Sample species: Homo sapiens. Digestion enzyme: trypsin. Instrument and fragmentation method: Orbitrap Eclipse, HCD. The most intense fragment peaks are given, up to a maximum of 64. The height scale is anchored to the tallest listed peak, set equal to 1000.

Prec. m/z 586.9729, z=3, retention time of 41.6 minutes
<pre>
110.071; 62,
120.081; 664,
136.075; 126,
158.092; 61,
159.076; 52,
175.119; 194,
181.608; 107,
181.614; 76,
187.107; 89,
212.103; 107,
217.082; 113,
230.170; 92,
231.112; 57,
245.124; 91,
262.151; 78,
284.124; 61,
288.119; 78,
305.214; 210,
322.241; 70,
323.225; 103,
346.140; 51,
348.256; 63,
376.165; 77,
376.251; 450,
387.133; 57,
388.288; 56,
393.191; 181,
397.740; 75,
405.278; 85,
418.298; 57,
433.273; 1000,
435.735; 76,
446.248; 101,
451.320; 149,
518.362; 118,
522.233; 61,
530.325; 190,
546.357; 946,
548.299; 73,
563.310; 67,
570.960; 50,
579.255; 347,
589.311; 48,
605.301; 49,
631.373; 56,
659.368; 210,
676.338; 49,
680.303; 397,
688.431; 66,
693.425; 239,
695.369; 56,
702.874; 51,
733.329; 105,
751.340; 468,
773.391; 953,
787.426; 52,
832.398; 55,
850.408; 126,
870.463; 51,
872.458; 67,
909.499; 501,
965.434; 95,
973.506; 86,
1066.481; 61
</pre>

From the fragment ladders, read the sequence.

The precursor's neutral mass is 1757.897 Da, given m/z 586.9729 and charge 3+.

y series, C-terminal residue first, counted from water plus a proton (19.018):
y1 175.119: +156.101 = R
y2 262.151: +87.032 = S
y3 393.191: +131.040 = M
y4 522.233: +129.042 = E
y5 579.255: +57.022 = G
y6 680.303: +101.048 = T
y7 751.340: +71.037 = A
y8 850.408: +99.068 = V
y9 965.434: +115.026 = D
y10 1066.481: +101.047 = T
The whole peptide (MH+) lies 692.42 above the last y ion, matching an open gap

We read the b series from the N-terminus, starting from a proton (1.007):
b1 433.273: +432.266 = Q with the terminal +304.21
b2 546.357: +113.084 = L/I
b3 693.425: +147.068 = F
b5 909.499: +216.074 = a mass that would fit D + T, or E + S

Peptide matched to the spectrum: [TMTpro]-QLFTDVATGEMSR, computed mass 1757.894 Da. These steps cannot tell L from I.

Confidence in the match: very high
Annotation: imm. F (120.081), y1-NH3 (158.092), int. TG (159.076), y1 (175.119), int. TD (217.082), y2-NH3 (245.124), y2 (262.151), int. TGE (288.119), tag ion (305.214), y3-NH3 (376.165), y3 (393.191), a1 (405.278), b1 (433.273), a2 (518.362), y4 (522.233), b2 (546.357), y5 (579.255), y6 (680.303), b3 (693.425), y7-H2O (733.329), y7 (751.340), y8-H2O (832.398), y8 (850.408), b5 (909.499), y9 (965.434), y10 (1066.481)